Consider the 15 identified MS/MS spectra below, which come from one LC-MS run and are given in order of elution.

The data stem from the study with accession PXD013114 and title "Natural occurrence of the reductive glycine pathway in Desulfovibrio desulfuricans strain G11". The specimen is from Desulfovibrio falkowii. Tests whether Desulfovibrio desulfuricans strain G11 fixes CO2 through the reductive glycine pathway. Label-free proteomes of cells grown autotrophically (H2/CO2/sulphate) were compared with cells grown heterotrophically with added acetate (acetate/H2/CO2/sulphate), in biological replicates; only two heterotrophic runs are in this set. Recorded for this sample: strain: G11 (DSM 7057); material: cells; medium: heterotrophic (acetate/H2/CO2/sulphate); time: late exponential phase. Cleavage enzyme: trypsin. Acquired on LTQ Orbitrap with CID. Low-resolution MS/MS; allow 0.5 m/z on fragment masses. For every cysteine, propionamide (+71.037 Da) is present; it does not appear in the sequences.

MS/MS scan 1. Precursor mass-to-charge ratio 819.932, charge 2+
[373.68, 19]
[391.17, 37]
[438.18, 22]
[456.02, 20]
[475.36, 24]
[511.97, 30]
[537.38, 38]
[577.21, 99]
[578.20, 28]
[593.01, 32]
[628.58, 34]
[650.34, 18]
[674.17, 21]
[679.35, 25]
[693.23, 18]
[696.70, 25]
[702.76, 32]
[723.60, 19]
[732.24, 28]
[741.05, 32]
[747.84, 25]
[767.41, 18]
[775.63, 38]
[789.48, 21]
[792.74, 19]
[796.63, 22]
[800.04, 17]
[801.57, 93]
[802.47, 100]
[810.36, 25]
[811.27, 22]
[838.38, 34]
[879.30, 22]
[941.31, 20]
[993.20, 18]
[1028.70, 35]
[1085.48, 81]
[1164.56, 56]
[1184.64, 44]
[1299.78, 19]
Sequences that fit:
- GQVVAVGPGKVGDNGER 0.90
PTMs: none
Protein's organism: Desulfovibrio falkowii
Assignments:
[373.68, 19] n/a
[391.17, 37] n/a
[438.18, 22] b5-NH3
[456.02, 20] n/a
[475.36, 24] y4
[511.97, 30] n/a
[537.38, 38] b6-NH3
[577.21, 99] n/a
[578.20, 28] n/a
[593.01, 32] y12^2+
[628.58, 34] y13^2+
[650.34, 18] n/a
[674.17, 21] n/a
[679.35, 25] n/a
[693.23, 18] n/a
[696.70, 25] n/a
[702.76, 32] n/a
[723.60, 19] n/a
[732.24, 28] n/a
[741.05, 32] n/a
[747.84, 25] n/a
[767.41, 18] n/a
[775.63, 38] n/a
[789.48, 21] n/a
[792.74, 19] n/a
[796.63, 22] n/a
[800.04, 17] n/a
[801.57, 93] n/a
[802.47, 100] n/a
[810.36, 25] n/a
[811.27, 22] n/a
[838.38, 34] n/a
[879.30, 22] n/a
[941.31, 20] n/a
[993.20, 18] n/a
[1028.70, 35] y10
[1085.48, 81] y11
[1164.56, 56] b13
[1184.64, 44] y12
[1299.78, 19] n/a

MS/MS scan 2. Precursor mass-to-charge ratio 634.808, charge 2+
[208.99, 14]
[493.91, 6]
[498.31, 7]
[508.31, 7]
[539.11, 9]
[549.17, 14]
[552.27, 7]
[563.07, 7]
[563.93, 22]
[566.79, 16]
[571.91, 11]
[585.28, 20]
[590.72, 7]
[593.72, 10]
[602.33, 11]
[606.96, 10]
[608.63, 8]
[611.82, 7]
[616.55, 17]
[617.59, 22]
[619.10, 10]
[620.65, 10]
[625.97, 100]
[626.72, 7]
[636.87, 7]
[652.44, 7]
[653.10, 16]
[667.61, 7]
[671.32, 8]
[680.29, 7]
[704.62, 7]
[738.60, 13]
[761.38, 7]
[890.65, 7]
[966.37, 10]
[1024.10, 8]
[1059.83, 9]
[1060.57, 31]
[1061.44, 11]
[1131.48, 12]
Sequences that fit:
- HAGLENVNMQR 0.99
PTMs: none
Protein's organism: Desulfovibrio falkowii
Assignments:
[208.99, 14] b2
[493.91, 6] n/a
[498.31, 7] n/a
[508.31, 7] b5
[539.11, 9] n/a
[549.17, 14] n/a
[552.27, 7] n/a
[563.07, 7] n/a
[563.93, 22] n/a
[566.79, 16] n/a
[571.91, 11] n/a
[585.28, 20] n/a
[590.72, 7] n/a
[593.72, 10] n/a
[602.33, 11] n/a
[606.96, 10] n/a
[608.63, 8] n/a
[611.82, 7] n/a
[616.55, 17] n/a
[617.59, 22] n/a
[619.10, 10] n/a
[620.65, 10] n/a
[625.97, 100] parent-H2O^2+
[626.72, 7] n/a
[636.87, 7] n/a
[652.44, 7] n/a
[653.10, 16] n/a
[667.61, 7] n/a
[671.32, 8] n/a
[680.29, 7] n/a
[704.62, 7] n/a
[738.60, 13] n/a
[761.38, 7] y6
[890.65, 7] n/a
[966.37, 10] b9
[1024.10, 8] n/a
[1059.83, 9] n/a
[1060.57, 31] y9
[1061.44, 11] y9 M+1
[1131.48, 12] y10

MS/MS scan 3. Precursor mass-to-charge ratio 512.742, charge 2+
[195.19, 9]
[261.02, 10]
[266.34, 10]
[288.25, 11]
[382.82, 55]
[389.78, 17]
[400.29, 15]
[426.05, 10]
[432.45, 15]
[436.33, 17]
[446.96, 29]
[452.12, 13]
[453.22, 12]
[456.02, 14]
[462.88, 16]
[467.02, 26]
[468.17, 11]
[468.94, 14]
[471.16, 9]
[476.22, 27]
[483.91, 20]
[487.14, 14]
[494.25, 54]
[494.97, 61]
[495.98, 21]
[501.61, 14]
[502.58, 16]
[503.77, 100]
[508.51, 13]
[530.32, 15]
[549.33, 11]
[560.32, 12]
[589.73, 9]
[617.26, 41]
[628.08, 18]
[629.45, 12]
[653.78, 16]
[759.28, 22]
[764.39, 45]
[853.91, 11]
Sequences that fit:
- EMFGGPGTTK 0.90
PTMs: none
Protein's organism: Desulfovibrio falkowii
Assignments:
[195.19, 9] n/a
[261.02, 10] b2
[266.34, 10] n/a
[288.25, 11] n/a
[382.82, 55] y8^2+
[389.78, 17] n/a
[400.29, 15] n/a
[426.05, 10] n/a
[432.45, 15] n/a
[436.33, 17] n/a
[446.96, 29] n/a
[452.12, 13] n/a
[453.22, 12] n/a
[456.02, 14] n/a
[462.88, 16] n/a
[467.02, 26] n/a
[468.17, 11] n/a
[468.94, 14] n/a
[471.16, 9] n/a
[476.22, 27] n/a
[483.91, 20] n/a
[487.14, 14] n/a
[494.25, 54] n/a
[494.97, 61] n/a
[495.98, 21] n/a
[501.61, 14] n/a
[502.58, 16] n/a
[503.77, 100] parent-H2O^2+
[508.51, 13] n/a
[530.32, 15] n/a
[549.33, 11] n/a
[560.32, 12] y6
[589.73, 9] n/a
[617.26, 41] y7
[628.08, 18] n/a
[629.45, 12] n/a
[653.78, 16] n/a
[759.28, 22] b8-H2O
[764.39, 45] y8
[853.91, 11] n/a

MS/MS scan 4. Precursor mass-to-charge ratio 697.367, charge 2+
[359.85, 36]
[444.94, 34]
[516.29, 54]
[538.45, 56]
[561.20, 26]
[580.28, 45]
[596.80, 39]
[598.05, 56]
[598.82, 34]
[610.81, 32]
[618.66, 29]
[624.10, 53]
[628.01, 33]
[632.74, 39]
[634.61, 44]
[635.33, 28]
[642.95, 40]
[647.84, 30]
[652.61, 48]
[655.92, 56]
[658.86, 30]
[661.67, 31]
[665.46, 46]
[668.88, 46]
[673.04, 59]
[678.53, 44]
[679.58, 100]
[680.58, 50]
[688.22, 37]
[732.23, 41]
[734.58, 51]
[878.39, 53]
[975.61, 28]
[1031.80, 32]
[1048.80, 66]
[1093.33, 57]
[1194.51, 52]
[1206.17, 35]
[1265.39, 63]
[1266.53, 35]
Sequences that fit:
- KATTEEFAAVQAK 0.99
PTMs: none
Protein's organism: Desulfovibrio falkowii
Assignments:
[359.85, 36] n/a
[444.94, 34] n/a
[516.29, 54] y5
[538.45, 56] n/a
[561.20, 26] n/a
[580.28, 45] n/a
[596.80, 39] n/a
[598.05, 56] y11^2+
[598.82, 34] n/a
[610.81, 32] n/a
[618.66, 29] n/a
[624.10, 53] n/a
[628.01, 33] n/a
[632.74, 39] n/a
[634.61, 44] n/a
[635.33, 28] n/a
[642.95, 40] n/a
[647.84, 30] n/a
[652.61, 48] n/a
[655.92, 56] n/a
[658.86, 30] n/a
[661.67, 31] n/a
[665.46, 46] n/a
[668.88, 46] n/a
[673.04, 59] n/a
[678.53, 44] n/a
[679.58, 100] n/a
[680.58, 50] n/a
[688.22, 37] parent-H2O^2+
[732.23, 41] n/a
[734.58, 51] y7
[878.39, 53] b8
[975.61, 28] y9-NH3
[1031.80, 32] n/a
[1048.80, 66] n/a
[1093.33, 57] y10
[1194.51, 52] y11
[1206.17, 35] n/a
[1265.39, 63] y12
[1266.53, 35] y12 M+1

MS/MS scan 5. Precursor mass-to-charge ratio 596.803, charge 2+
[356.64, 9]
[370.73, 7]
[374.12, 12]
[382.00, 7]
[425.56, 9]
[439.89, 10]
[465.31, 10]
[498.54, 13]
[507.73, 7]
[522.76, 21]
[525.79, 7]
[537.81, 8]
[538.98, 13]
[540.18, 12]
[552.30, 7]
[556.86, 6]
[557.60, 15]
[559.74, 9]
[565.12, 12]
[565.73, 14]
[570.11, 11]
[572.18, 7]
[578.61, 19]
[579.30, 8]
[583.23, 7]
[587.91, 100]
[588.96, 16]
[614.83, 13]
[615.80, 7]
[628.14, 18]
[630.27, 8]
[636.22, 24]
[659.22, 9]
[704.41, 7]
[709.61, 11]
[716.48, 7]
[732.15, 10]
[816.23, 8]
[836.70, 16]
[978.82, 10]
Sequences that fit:
- LTAASIACTDR 0.99
PTMs: only the fixed ones
Protein's organism: Desulfovibrio falkowii
Assignments:
[356.64, 9] n/a
[370.73, 7] n/a
[374.12, 12] n/a
[382.00, 7] n/a
[425.56, 9] n/a
[439.89, 10] n/a
[465.31, 10] n/a
[498.54, 13] n/a
[507.73, 7] n/a
[522.76, 21] n/a
[525.79, 7] n/a
[537.81, 8] n/a
[538.98, 13] n/a
[540.18, 12] n/a
[552.30, 7] n/a
[556.86, 6] n/a
[557.60, 15] b6
[559.74, 9] n/a
[565.12, 12] n/a
[565.73, 14] y4
[570.11, 11] n/a
[572.18, 7] n/a
[578.61, 19] n/a
[579.30, 8] n/a
[583.23, 7] n/a
[587.91, 100] parent-H2O^2+
[588.96, 16] n/a
[614.83, 13] n/a
[615.80, 7] n/a
[628.14, 18] n/a
[630.27, 8] n/a
[636.22, 24] n/a
[659.22, 9] n/a
[704.41, 7] n/a
[709.61, 11] n/a
[716.48, 7] n/a
[732.15, 10] n/a
[816.23, 8] n/a
[836.70, 16] y7
[978.82, 10] y9

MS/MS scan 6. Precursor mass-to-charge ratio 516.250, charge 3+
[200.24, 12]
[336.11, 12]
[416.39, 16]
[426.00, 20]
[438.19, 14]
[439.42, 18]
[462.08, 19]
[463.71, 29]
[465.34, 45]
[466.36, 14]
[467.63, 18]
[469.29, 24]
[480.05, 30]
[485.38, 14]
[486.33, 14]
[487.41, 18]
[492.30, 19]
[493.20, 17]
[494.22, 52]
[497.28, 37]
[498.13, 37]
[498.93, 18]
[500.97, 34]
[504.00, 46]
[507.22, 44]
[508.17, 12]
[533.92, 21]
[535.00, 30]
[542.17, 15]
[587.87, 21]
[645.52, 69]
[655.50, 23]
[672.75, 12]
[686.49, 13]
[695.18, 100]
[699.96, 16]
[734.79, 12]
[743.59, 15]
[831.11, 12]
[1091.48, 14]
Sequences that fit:
- ASVDMNGKPFNPNR 0.90
PTMs: none
Protein's organism: Desulfovibrio falkowii
Assignments:
[200.24, 12] n/a
[336.11, 12] n/a
[416.39, 16] n/a
[426.00, 20] n/a
[438.19, 14] n/a
[439.42, 18] n/a
[462.08, 19] n/a
[463.71, 29] y12^3+
[465.34, 45] y8^2+
[466.36, 14] n/a
[467.63, 18] n/a
[469.29, 24] n/a
[480.05, 30] n/a
[485.38, 14] n/a
[486.33, 14] b5-H2O
[487.41, 18] n/a
[492.30, 19] n/a
[493.20, 17] n/a
[494.22, 52] n/a
[497.28, 37] n/a
[498.13, 37] n/a
[498.93, 18] n/a
[500.97, 34] n/a
[504.00, 46] b5
[507.22, 44] n/a
[508.17, 12] n/a
[533.92, 21] n/a
[535.00, 30] n/a
[542.17, 15] n/a
[587.87, 21] y10^2+
[645.52, 69] y11^2+
[655.50, 23] n/a
[672.75, 12] n/a
[686.49, 13] n/a
[695.18, 100] y12^2+
[699.96, 16] n/a
[734.79, 12] n/a
[743.59, 15] n/a
[831.11, 12] n/a
[1091.48, 14] n/a

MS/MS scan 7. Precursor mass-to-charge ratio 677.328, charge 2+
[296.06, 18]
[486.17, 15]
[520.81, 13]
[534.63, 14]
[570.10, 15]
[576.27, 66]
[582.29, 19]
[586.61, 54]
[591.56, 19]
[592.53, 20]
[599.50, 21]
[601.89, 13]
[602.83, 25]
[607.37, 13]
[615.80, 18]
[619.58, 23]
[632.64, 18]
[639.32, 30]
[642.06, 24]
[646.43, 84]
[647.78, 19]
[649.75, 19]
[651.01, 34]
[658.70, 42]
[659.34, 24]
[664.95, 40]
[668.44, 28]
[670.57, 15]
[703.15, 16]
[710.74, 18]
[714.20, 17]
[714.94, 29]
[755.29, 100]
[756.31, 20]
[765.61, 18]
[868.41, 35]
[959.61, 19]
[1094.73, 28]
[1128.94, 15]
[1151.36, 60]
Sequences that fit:
- TTGPEIYSDSVGK 0.90
PTMs: none
Protein's organism: Desulfovibrio falkowii
Assignments:
[296.06, 18] n/a
[486.17, 15] b5
[520.81, 13] n/a
[534.63, 14] n/a
[570.10, 15] n/a
[576.27, 66] y11^2+
[582.29, 19] n/a
[586.61, 54] n/a
[591.56, 19] n/a
[592.53, 20] y6
[599.50, 21] b6
[601.89, 13] n/a
[602.83, 25] n/a
[607.37, 13] n/a
[615.80, 18] n/a
[619.58, 23] n/a
[632.64, 18] n/a
[639.32, 30] n/a
[642.06, 24] n/a
[646.43, 84] n/a
[647.78, 19] n/a
[649.75, 19] n/a
[651.01, 34] n/a
[658.70, 42] n/a
[659.34, 24] n/a
[664.95, 40] n/a
[668.44, 28] parent-H2O^2+
[670.57, 15] n/a
[703.15, 16] n/a
[710.74, 18] n/a
[714.20, 17] n/a
[714.94, 29] n/a
[755.29, 100] y7
[756.31, 20] y7 M+1
[765.61, 18] n/a
[868.41, 35] y8
[959.61, 19] n/a
[1094.73, 28] y10
[1128.94, 15] n/a
[1151.36, 60] y11

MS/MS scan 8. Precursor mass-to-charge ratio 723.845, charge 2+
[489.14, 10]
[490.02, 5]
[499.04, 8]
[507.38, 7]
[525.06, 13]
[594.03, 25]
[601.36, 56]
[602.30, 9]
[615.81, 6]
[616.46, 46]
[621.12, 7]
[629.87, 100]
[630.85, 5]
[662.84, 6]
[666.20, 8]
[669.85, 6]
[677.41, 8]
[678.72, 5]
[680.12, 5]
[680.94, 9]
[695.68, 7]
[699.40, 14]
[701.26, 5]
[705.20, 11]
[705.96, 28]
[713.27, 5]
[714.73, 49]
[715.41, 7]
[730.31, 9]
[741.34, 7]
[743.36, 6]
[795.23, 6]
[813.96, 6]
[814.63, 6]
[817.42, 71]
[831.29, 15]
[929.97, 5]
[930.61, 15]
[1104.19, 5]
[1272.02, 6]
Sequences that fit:
- STGPCISNPCGLR 0.99
PTMs: only the fixed ones
Assignments:
[489.14, 10] a5
[490.02, 5] n/a
[499.04, 8] b5-H2O
[507.38, 7] n/a
[525.06, 13] n/a
[594.03, 25] n/a
[601.36, 56] y10^2+
[602.30, 9] n/a
[615.81, 6] n/a
[616.46, 46] y5
[621.12, 7] n/a
[629.87, 100] y11^2+
[630.85, 5] n/a
[662.84, 6] n/a
[666.20, 8] n/a
[669.85, 6] n/a
[677.41, 8] n/a
[678.72, 5] n/a
[680.12, 5] n/a
[680.94, 9] n/a
[695.68, 7] n/a
[699.40, 14] b7-H2O
[701.26, 5] n/a
[705.20, 11] n/a
[705.96, 28] n/a
[713.27, 5] y6-NH3
[714.73, 49] parent-H2O^2+
[715.41, 7] n/a
[730.31, 9] y6
[741.34, 7] n/a
[743.36, 6] n/a
[795.23, 6] n/a
[813.96, 6] n/a
[814.63, 6] n/a
[817.42, 71] y7
[831.29, 15] b8
[929.97, 5] n/a
[930.61, 15] y8
[1104.19, 5] n/a
[1272.02, 6] n/a

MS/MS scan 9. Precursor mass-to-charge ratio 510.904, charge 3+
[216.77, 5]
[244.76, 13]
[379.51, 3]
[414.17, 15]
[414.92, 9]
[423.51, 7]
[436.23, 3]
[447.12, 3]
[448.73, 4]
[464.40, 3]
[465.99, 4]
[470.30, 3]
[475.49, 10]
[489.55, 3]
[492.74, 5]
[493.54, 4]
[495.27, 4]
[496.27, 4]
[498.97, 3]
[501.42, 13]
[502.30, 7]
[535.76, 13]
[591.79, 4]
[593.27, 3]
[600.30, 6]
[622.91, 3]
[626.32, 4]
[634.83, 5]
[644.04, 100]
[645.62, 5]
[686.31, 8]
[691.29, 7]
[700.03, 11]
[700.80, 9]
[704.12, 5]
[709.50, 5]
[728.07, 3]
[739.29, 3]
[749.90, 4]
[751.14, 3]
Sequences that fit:
- MLSEGADVPDHFGR 0.99
PTMs: none
Protein's organism: Desulfovibrio falkowii
Assignments:
[216.77, 5] n/a
[244.76, 13] n/a
[379.51, 3] n/a
[414.17, 15] y7^2+
[414.92, 9] n/a
[423.51, 7] n/a
[436.23, 3] n/a
[447.12, 3] n/a
[448.73, 4] n/a
[464.40, 3] n/a
[465.99, 4] n/a
[470.30, 3] n/a
[475.49, 10] n/a
[489.55, 3] n/a
[492.74, 5] n/a
[493.54, 4] n/a
[495.27, 4] n/a
[496.27, 4] n/a
[498.97, 3] n/a
[501.42, 13] n/a
[502.30, 7] n/a
[535.76, 13] y10^2+
[591.79, 4] n/a
[593.27, 3] n/a
[600.30, 6] y11^2+
[622.91, 3] n/a
[626.32, 4] n/a
[634.83, 5] n/a
[644.04, 100] y12^2+
[645.62, 5] n/a
[686.31, 8] n/a
[691.29, 7] n/a
[700.03, 11] n/a
[700.80, 9] n/a
[704.12, 5] n/a
[709.50, 5] n/a
[728.07, 3] n/a
[739.29, 3] n/a
[749.90, 4] n/a
[751.14, 3] n/a

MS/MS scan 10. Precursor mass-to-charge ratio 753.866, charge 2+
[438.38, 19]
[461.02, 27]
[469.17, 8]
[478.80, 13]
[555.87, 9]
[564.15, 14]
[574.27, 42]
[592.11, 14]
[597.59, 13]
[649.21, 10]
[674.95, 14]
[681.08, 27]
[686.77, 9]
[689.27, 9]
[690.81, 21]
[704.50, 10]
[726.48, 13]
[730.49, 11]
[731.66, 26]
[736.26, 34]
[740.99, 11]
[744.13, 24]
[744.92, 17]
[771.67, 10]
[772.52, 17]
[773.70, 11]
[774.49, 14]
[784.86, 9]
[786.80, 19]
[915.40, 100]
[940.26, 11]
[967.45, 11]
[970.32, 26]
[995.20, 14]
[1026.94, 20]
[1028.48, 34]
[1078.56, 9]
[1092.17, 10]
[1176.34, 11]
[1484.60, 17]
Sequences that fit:
- TYTILGPDEADPSK 0.90
PTMs: none
Protein's organism: Desulfovibrio falkowii
Assignments:
[438.38, 19] n/a
[461.02, 27] b4-H2O
[469.17, 8] n/a
[478.80, 13] n/a
[555.87, 9] n/a
[564.15, 14] a5
[574.27, 42] b5-H2O
[592.11, 14] b5
[597.59, 13] n/a
[649.21, 10] b6
[674.95, 14] n/a
[681.08, 27] n/a
[686.77, 9] n/a
[689.27, 9] n/a
[690.81, 21] n/a
[704.50, 10] n/a
[726.48, 13] n/a
[730.49, 11] n/a
[731.66, 26] n/a
[736.26, 34] n/a
[740.99, 11] n/a
[744.13, 24] n/a
[744.92, 17] n/a
[771.67, 10] n/a
[772.52, 17] n/a
[773.70, 11] n/a
[774.49, 14] n/a
[784.86, 9] n/a
[786.80, 19] n/a
[915.40, 100] y9
[940.26, 11] n/a
[967.45, 11] n/a
[970.32, 26] n/a
[995.20, 14] n/a
[1026.94, 20] n/a
[1028.48, 34] y10
[1078.56, 9] n/a
[1092.17, 10] n/a
[1176.34, 11] b11
[1484.60, 17] n/a

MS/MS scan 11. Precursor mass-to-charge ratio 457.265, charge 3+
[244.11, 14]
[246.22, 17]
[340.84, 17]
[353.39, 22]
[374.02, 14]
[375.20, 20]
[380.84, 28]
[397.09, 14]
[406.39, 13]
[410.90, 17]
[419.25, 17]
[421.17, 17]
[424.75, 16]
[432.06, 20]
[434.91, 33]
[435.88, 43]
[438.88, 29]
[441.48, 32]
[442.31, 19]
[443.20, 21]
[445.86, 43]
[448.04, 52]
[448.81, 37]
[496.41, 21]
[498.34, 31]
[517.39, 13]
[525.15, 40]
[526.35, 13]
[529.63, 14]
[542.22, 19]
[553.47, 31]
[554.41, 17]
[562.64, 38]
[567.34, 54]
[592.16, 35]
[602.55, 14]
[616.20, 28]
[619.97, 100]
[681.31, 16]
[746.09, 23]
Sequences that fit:
- VHIEPLGVYSKK 0.90
PTMs: none
Protein's organism: Desulfovibrio falkowii
Assignments:
[244.11, 14] n/a
[246.22, 17] n/a
[340.84, 17] n/a
[353.39, 22] n/a
[374.02, 14] b7^2+
[375.20, 20] n/a
[380.84, 28] n/a
[397.09, 14] n/a
[406.39, 13] n/a
[410.90, 17] n/a
[419.25, 17] n/a
[421.17, 17] n/a
[424.75, 16] n/a
[432.06, 20] n/a
[434.91, 33] n/a
[435.88, 43] n/a
[438.88, 29] n/a
[441.48, 32] n/a
[442.31, 19] n/a
[443.20, 21] n/a
[445.86, 43] n/a
[448.04, 52] n/a
[448.81, 37] n/a
[496.41, 21] n/a
[498.34, 31] n/a
[517.39, 13] n/a
[525.15, 40] y4
[526.35, 13] n/a
[529.63, 14] n/a
[542.22, 19] n/a
[553.47, 31] n/a
[554.41, 17] n/a
[562.64, 38] n/a
[567.34, 54] y10^2+
[592.16, 35] n/a
[602.55, 14] n/a
[616.20, 28] n/a
[619.97, 100] n/a
[681.31, 16] y6
[746.09, 23] n/a

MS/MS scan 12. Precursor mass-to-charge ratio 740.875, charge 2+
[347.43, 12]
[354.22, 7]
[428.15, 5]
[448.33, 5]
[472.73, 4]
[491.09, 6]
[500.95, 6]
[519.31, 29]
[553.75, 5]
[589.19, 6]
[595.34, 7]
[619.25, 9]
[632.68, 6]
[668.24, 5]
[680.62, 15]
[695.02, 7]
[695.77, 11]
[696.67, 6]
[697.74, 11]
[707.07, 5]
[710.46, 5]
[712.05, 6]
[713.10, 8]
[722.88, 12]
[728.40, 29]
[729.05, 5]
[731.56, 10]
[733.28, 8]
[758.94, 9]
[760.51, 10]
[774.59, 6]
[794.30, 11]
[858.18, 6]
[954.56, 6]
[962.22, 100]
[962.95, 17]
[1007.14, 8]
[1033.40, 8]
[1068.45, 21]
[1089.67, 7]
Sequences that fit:
- AGDFGAPTGGIQYVK 0.90
PTMs: none
Protein's organism: Desulfovibrio falkowii
Assignments:
[347.43, 12] n/a
[354.22, 7] n/a
[428.15, 5] n/a
[448.33, 5] b5
[472.73, 4] n/a
[491.09, 6] a6
[500.95, 6] n/a
[519.31, 29] b6 or y4-H2O
[553.75, 5] n/a
[589.19, 6] n/a
[595.34, 7] n/a
[619.25, 9] y12^2+
[632.68, 6] n/a
[668.24, 5] n/a
[680.62, 15] n/a
[695.02, 7] n/a
[695.77, 11] n/a
[696.67, 6] n/a
[697.74, 11] n/a
[707.07, 5] n/a
[710.46, 5] n/a
[712.05, 6] n/a
[713.10, 8] n/a
[722.88, 12] n/a
[728.40, 29] n/a
[729.05, 5] n/a
[731.56, 10] n/a
[733.28, 8] n/a
[758.94, 9] n/a
[760.51, 10] n/a
[774.59, 6] n/a
[794.30, 11] n/a
[858.18, 6] n/a
[954.56, 6] n/a
[962.22, 100] y9
[962.95, 17] n/a
[1007.14, 8] n/a
[1033.40, 8] y10
[1068.45, 21] n/a
[1089.67, 7] n/a

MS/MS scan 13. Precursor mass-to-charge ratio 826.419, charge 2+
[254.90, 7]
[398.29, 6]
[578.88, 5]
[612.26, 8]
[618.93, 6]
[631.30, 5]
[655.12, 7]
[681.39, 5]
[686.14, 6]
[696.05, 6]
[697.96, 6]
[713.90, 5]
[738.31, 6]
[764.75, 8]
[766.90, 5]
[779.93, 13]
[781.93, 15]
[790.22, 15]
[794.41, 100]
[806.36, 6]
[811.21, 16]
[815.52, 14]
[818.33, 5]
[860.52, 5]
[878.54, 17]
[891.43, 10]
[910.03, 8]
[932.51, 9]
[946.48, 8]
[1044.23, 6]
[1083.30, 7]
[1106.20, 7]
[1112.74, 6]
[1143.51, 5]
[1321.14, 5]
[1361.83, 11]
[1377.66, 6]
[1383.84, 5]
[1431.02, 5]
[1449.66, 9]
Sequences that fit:
- LIYRPYYNFM[+15.9949]AGK 0.90
PTMs: oxidation on M10
Protein's organism: Desulfovibrio falkowii
Assignments:
[254.90, 7] n/a
[398.29, 6] n/a
[578.88, 5] n/a
[612.26, 8] n/a
[618.93, 6] n/a
[631.30, 5] n/a
[655.12, 7] n/a
[681.39, 5] n/a
[686.14, 6] n/a
[696.05, 6] n/a
[697.96, 6] n/a
[713.90, 5] n/a
[738.31, 6] n/a
[764.75, 8] n/a
[766.90, 5] n/a
[779.93, 13] n/a
[781.93, 15] n/a
[790.22, 15] n/a
[794.41, 100] n/a
[806.36, 6] b6
[811.21, 16] n/a
[815.52, 14] n/a
[818.33, 5] n/a
[860.52, 5] n/a
[878.54, 17] n/a
[891.43, 10] n/a
[910.03, 8] n/a
[932.51, 9] n/a
[946.48, 8] n/a
[1044.23, 6] n/a
[1083.30, 7] b8
[1106.20, 7] y9
[1112.74, 6] n/a
[1143.51, 5] n/a
[1321.14, 5] n/a
[1361.83, 11] n/a
[1377.66, 6] b10
[1383.84, 5] n/a
[1431.02, 5] n/a
[1449.66, 9] n/a

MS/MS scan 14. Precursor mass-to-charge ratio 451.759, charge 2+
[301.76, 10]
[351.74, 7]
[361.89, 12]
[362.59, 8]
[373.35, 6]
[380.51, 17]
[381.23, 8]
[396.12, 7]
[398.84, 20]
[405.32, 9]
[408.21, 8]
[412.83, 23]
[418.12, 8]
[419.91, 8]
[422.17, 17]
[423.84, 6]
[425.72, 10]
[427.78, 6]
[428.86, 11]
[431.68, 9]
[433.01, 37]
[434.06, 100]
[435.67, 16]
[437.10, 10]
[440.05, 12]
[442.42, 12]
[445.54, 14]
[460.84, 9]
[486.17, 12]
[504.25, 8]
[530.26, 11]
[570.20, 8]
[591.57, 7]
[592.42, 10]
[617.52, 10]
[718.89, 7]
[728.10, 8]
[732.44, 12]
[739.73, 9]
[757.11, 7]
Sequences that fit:
- GLDLMVVR 0.90
PTMs: none
Protein's organism: Desulfovibrio falkowii
Assignments:
[301.76, 10] n/a
[351.74, 7] n/a
[361.89, 12] n/a
[362.59, 8] n/a
[373.35, 6] y3
[380.51, 17] n/a
[381.23, 8] b4-H2O
[396.12, 7] n/a
[398.84, 20] n/a
[405.32, 9] n/a
[408.21, 8] n/a
[412.83, 23] n/a
[418.12, 8] n/a
[419.91, 8] n/a
[422.17, 17] n/a
[423.84, 6] n/a
[425.72, 10] n/a
[427.78, 6] n/a
[428.86, 11] n/a
[431.68, 9] n/a
[433.01, 37] n/a
[434.06, 100] n/a
[435.67, 16] n/a
[437.10, 10] n/a
[440.05, 12] n/a
[442.42, 12] n/a
[445.54, 14] n/a
[460.84, 9] n/a
[486.17, 12] n/a
[504.25, 8] y4
[530.26, 11] b5
[570.20, 8] n/a
[591.57, 7] n/a
[592.42, 10] n/a
[617.52, 10] y5
[718.89, 7] n/a
[728.10, 8] n/a
[732.44, 12] y6
[739.73, 9] n/a
[757.11, 7] n/a

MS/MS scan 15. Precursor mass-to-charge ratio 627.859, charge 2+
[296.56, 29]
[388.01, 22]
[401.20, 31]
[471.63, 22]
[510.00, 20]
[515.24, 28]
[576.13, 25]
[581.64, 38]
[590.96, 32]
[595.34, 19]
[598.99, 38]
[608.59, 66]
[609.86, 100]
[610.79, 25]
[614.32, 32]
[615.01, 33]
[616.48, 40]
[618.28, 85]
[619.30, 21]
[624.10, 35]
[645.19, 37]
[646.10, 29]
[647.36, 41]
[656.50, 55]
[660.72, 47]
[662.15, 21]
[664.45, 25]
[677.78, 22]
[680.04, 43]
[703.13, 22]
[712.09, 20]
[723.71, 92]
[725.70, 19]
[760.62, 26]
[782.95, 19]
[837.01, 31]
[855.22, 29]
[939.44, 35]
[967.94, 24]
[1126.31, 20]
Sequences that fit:
- INNEQLAALLR 0.95
PTMs: none
Protein's organism: Desulfovibrio falkowii
Assignments:
[296.56, 29] n/a
[388.01, 22] n/a
[401.20, 31] y3
[471.63, 22] n/a
[510.00, 20] n/a
[515.24, 28] n/a
[576.13, 25] n/a
[581.64, 38] n/a
[590.96, 32] n/a
[595.34, 19] n/a
[598.99, 38] n/a
[608.59, 66] n/a
[609.86, 100] n/a
[610.79, 25] n/a
[614.32, 32] n/a
[615.01, 33] n/a
[616.48, 40] n/a
[618.28, 85] n/a
[619.30, 21] n/a
[624.10, 35] n/a
[645.19, 37] n/a
[646.10, 29] n/a
[647.36, 41] n/a
[656.50, 55] y6
[660.72, 47] n/a
[662.15, 21] n/a
[664.45, 25] n/a
[677.78, 22] n/a
[680.04, 43] n/a
[703.13, 22] n/a
[712.09, 20] b6
[723.71, 92] n/a
[725.70, 19] n/a
[760.62, 26] n/a
[782.95, 19] n/a
[837.01, 31] n/a
[855.22, 29] n/a
[939.44, 35] n/a
[967.94, 24] n/a
[1126.31, 20] n/a